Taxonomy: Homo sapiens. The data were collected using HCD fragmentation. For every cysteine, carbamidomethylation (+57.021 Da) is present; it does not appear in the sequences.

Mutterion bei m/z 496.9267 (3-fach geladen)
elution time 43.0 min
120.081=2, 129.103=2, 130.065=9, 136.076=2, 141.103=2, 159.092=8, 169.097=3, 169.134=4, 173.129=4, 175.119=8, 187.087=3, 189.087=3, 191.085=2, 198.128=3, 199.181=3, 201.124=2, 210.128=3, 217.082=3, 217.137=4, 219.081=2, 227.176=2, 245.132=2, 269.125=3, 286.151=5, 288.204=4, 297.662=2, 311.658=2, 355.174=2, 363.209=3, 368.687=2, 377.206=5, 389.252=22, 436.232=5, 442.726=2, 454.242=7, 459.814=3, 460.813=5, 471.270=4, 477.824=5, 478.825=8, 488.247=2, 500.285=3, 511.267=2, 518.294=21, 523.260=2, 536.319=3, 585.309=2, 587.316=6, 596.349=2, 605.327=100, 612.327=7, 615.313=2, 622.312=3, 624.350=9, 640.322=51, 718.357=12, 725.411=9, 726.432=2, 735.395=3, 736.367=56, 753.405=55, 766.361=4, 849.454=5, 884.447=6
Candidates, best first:
- ERPAWLMSETLR (99%)
Intensity explained: 81%; Backbone bonds with an ion: 9 of 11; From protein: Chondroitin sulfate glucuronyltransferase (CHPF2, Q9P2E5); Taxon: Homo sapiens; Precursor neutral mass: 1487.758 Da
Peak labels:
120.081=2 unassigned, 129.103=2 unassigned, 130.065=9 unassigned, 136.076=2 unassigned, 141.103=2 int. PA-CO, 159.092=8 immonium W, 169.097=3 int. PA, 169.134=4 unassigned, 173.129=4 unassigned, 175.119=8 y1, 187.087=3 unassigned, 189.087=3 int. SE-CO, 191.085=2 int. MS-CO, 198.128=3 unassigned, 199.181=3 unassigned, 201.124=2 unassigned, 210.128=3 unassigned, 217.082=3 int. SE, 217.137=4 int. LM-CO, 219.081=2 int. MS, 227.176=2 unassigned, 245.132=2 int. LM, 269.125=3 b2-NH3, 286.151=5 b2, 288.204=4 y2, 297.662=2 unassigned, 311.658=2 b5-H2O++, 355.174=2 int. PAW, 363.209=3 unassigned, 368.687=2 y6++, 377.206=5 b6++, 389.252=22 y3, 436.232=5 b4-H2O, 442.726=2 b7++, 454.242=7 b4, 459.814=3 unassigned, 460.813=5 unassigned, 471.270=4 unassigned, 477.824=5 unassigned, 478.825=8 unassigned, 488.247=2 unassigned, 500.285=3 y4-H2O, 511.267=2 unassigned, 518.294=21 y4, 523.260=2 unassigned, 536.319=3 unassigned, 585.309=2 unassigned, 587.316=6 y5-H2O, 596.349=2 unassigned, 605.327=100 y5, 612.327=7 a5, 615.313=2 unassigned, 622.312=3 b5-H2O, 624.350=9 unassigned, 640.322=51 b5, 718.357=12 y6-H2O, 725.411=9 a6, 726.432=2 unassigned, 735.395=3 b6-H2O, 736.367=56 y6, 753.405=55 b6, 766.361=4 unassigned, 849.454=5 y7, 884.447=6 b7